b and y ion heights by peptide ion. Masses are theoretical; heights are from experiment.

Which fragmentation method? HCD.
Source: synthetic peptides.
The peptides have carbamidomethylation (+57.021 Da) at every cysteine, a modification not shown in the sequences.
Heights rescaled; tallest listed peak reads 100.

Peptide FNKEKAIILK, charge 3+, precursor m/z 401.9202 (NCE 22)
• 147.113 = 33 = y1
• 187.144 = 1 = y3 2+
• 243.686 = 4 = y4 2+
• 260.197 = 16 = y2
• 262.119 = 16 = b2
• 279.205 = 4 = y5 2+
• 324.179 = 18 = b5 2+
• 343.252 = 6 = y6 2+
• 359.698 = 19 = b6 2+
• 373.281 = 27 = y3
• 407.773 = 5 = y7 2+
• 416.240 = 16 = b7 2+
• 471.821 = 52 = y8 2+
• 472.782 = 22 = b8 2+
• 486.365 = 25 = y4
• 519.256 = 10 = b4
• 528.842 = 100 = y9 2+
• 557.402 = 25 = y5
• 647.351 = 8 = b5
• 685.497 = 4 = y6
• 718.388 = 5 = b6
• 831.472 = 7 = b7
• 944.556 = 7 = b8

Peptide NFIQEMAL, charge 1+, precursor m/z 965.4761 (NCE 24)
• 262.119 = 25 = b2
• 375.203 = 49 = b3
• 503.261 = 33 = b4
• 591.281 = 43 = y5
• 632.304 = 100 = b5
• 763.344 = 90 = b6
• 834.381 = 97 = b7

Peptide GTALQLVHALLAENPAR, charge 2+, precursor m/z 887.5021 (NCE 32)
• 175.119 = 10 = y1
• 230.114 = 10 = b3
• 343.198 = 20 = b4
• 457.252 = 17 = y4
• 471.256 = 11 = b5
• 546.301 = 11 = y10 2+
• 584.340 = 13 = b6
• 586.294 = 7 = y5
• 595.836 = 3 = y11 2+
• 652.378 = 3 = y12 2+
• 657.331 = 20 = y6
• 683.409 = 7 = b7
• 716.401 = 6 = b14 2+
• 716.407 = 6 = y13 2+
• 770.416 = 22 = y7
• 772.949 = 6 = y14 2+
• 808.468 = 3 = y15 2+
• 820.468 = 13 = b8
• 883.500 = 32 = y8
• 891.505 = 14 = b9
• 954.537 = 51 = y9
• 1004.589 = 8 = b10
• 1091.596 = 100 = y10
• 1117.673 = 6 = b11
• 1188.710 = 3 = b12
• 1190.664 = 46 = y11
• 1303.748 = 27 = y12
• 1317.753 = 3 = b13
• 1431.795 = 17 = b14
• 1431.807 = 17 = y13
• 1544.891 = 1 = y14

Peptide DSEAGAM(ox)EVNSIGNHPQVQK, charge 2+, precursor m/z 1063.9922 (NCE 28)
• 147.113 = 2 = y1
• 275.171 = 17 = y2
• 332.109 = 7 = b3
• 374.240 = 14 = y3
• 403.146 = 8 = b4
• 460.167 = 5 = b5
• 502.298 = 2 = y4
• 531.205 = 16 = b6
• 599.351 = 100 = y5
• 678.240 = 15 = b7
• 736.410 = 18 = y6
• 798.894 = 25 = y14 2+
• 807.283 = 20 = b8
• 834.412 = 20 = y15 2+
• 850.453 = 9 = y7
• 862.923 = 45 = y16 2+
• 898.441 = 41 = y17 2+
• 906.351 = 21 = b9
• 907.474 = 77 = y8
• 926.910 = 3 = b18 2+
• 962.963 = 14 = y18 2+
• 990.939 = 7 = b19 2+
• 1006.479 = 38 = y19 2+
• 1220.510 = 7 = b12
• 1221.633 = 51 = y11
• 1320.702 = 19 = y12
• 1449.745 = 13 = y13
• 1528.633 = 15 = b15
• 1596.780 = 3 = y14